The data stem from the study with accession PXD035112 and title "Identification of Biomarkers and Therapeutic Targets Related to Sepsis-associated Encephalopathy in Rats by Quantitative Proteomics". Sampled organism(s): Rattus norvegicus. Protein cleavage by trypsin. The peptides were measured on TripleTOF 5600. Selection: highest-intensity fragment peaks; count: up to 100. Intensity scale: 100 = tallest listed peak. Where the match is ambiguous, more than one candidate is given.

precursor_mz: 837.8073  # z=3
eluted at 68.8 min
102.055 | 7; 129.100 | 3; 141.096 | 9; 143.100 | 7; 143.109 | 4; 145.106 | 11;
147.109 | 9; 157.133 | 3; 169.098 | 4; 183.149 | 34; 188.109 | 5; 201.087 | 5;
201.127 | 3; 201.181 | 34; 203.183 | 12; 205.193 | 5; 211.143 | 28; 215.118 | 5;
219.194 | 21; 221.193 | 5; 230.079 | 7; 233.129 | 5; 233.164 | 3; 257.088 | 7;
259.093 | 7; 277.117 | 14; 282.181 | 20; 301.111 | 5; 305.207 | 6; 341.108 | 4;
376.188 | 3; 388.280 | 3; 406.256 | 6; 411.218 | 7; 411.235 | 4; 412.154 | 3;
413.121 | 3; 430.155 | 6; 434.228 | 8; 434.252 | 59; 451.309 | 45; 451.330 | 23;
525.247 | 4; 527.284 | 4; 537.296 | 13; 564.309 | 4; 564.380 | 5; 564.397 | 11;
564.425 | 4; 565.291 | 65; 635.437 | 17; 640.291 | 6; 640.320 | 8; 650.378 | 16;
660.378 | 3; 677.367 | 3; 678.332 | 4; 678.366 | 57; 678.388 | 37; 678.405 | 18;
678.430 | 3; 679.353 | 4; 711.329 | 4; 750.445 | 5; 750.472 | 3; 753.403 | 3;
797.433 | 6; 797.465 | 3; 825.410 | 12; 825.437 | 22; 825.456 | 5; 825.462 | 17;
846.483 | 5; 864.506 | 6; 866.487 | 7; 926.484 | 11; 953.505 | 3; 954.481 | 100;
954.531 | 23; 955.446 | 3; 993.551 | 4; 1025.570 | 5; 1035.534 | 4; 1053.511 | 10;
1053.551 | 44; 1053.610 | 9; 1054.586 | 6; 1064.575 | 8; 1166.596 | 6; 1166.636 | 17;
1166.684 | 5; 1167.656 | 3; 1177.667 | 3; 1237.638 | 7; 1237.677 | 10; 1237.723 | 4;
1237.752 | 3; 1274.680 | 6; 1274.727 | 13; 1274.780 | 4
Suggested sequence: (+304.21)-EMIFEVLAPLAENDAIK(+304.21)
Confidence: near certain, 99%
Could also be: none in contention
Mods: an iTRAQ 8-plex tag on the N-terminus and an iTRAQ 8-plex tag on K17
Formula: C100[13C]14H187N25[15N]2O33S
Precursor error: +3.4 ppm
Bond coverage: 16 of 16
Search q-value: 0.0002
Species: Rattus norvegicus
Precursor neutral mass: 2510.400 Da
Residues the ladder does not order: none
Assigned peaks: 102.055: imm. E, 169.098: int AP, 183.149: int PL-CO, 201.087: int AE, 211.143: int PL, 277.117: int FE, 282.181: int LAP, 301.111: int NDA, 376.188: int FEV, 406.256: a1+, 411.218: int PLAE, 430.155: int AEND, 434.252: b1+, 451.309: y1+, 537.296: a2+, 564.397: y2+, 565.291: b2+, 635.437: y3+, 640.291: int PLAEND, 650.378: a3+, 660.378: b3-H2O+, 678.388: b3+, 750.472: y4+, 825.456: b4+, 846.483: y5-H2O+, 864.506: y5+, 954.481: b5+, 993.551: y6+, 1035.534: b6-H2O+, 1053.551: b6+, 1064.575: y7+, 1166.636: b7+, 1177.667: y8+, 1237.677: b8+, 1274.727: y9+